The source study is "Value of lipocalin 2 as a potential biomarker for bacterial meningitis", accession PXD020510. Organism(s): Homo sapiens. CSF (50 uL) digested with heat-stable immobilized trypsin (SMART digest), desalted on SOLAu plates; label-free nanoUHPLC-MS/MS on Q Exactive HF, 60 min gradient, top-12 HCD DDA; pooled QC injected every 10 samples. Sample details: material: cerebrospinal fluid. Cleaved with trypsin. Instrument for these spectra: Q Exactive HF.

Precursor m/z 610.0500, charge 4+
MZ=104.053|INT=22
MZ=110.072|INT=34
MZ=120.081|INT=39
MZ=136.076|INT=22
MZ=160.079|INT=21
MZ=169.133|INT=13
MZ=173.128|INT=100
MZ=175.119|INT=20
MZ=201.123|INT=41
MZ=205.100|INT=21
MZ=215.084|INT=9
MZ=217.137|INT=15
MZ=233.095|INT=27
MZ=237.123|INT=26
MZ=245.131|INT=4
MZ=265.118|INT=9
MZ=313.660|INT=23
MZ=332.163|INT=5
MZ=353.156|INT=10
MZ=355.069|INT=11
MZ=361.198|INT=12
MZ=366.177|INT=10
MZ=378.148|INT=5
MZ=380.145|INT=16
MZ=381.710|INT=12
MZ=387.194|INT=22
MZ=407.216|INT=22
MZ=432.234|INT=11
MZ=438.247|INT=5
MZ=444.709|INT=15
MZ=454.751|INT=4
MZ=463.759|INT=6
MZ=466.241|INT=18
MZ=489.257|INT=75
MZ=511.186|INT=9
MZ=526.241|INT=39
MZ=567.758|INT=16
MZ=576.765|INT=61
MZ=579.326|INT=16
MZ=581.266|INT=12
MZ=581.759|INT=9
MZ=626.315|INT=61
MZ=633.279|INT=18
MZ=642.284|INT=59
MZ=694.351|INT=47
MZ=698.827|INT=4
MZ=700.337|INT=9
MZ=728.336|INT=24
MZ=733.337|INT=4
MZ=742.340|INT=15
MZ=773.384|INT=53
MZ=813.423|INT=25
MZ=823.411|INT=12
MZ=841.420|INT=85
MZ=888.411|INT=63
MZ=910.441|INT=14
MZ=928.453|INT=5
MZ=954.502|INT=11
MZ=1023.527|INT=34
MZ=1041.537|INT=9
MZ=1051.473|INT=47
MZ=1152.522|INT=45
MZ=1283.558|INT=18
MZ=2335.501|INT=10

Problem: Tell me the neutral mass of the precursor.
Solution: 2436.171 Da, calculated as (m/z − 1.00728) × 4.

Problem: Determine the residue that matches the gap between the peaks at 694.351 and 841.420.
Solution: Observed 147.069, residue mass 147.068, matched to phenylalanine (F).

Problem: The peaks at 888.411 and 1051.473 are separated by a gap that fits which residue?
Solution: The step is 163.062; tyrosine (Y) has residue mass 163.063 and matches it.

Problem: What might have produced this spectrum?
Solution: ISQHLDFISIMTYDFHGAWR 0.99

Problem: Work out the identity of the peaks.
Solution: Imm-M = 104.053; Imm-H = 110.072; Imm-F = 120.081; Imm-Y = 136.076; a2 = 173.128; y1 = 175.119; b2 = 201.123; internal MT-CO = 205.100; internal MT-H2O = 215.084; internal MT = 233.095; internal TY-CO = 237.123; y4++ = 245.131; internal TY = 265.118; y5++ = 313.660; internal SIM = 332.163; internal SQH = 353.156; y2 = 361.198; internal HLD = 366.177; internal TYD = 380.145; y6++ = 387.194; y3 = 432.234; a4 = 438.247; y7++ = 444.709; b4 = 466.241; y4 = 489.257; internal MTYD = 511.186; y8++ = 526.241; y9-H2O++ = 567.758; y9++ = 576.765; b5 = 579.326; y5 = 626.315; y10-H2O++ = 633.279; y10++ = 642.284; b6 = 694.351; y11++ = 698.827; y12-H2O++ = 733.337; y12++ = 742.340; y6 = 773.384; a7 = 813.423; b7-H2O = 823.411; b7 = 841.420; y7 = 888.411; b8 = 954.502; b9-H2O = 1023.527; b9 = 1041.537; y8 = 1051.473; y9 = 1152.522; y10 = 1283.558

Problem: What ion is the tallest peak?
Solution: Assignment for m/z 173.128: a2, i.e. the first 2 residues (IS), charge 1+, minus CO.

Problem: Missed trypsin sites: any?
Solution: Missed cleavages: none.

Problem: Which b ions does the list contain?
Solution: b2, b4, b5, b6, b7, b8 and b9.